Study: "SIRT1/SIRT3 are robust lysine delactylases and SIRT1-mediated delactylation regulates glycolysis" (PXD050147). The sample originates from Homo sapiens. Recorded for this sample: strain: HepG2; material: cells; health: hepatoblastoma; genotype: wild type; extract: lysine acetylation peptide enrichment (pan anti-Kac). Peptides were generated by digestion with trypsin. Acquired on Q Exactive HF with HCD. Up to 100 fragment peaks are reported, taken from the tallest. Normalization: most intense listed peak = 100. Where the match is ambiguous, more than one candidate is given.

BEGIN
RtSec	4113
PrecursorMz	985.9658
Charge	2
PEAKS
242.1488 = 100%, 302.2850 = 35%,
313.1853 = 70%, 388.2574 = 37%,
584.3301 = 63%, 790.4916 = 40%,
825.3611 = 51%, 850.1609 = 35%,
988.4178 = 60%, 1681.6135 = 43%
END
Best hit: AK[+42.0106]ASLNGADIYSGC[+57.0215]C[+57.0215]TLK, uncertain
Marked peaks: 242.1488 [b2]; 313.1853 [b3]; 988.4178 [y8]; 825.3611 [y7]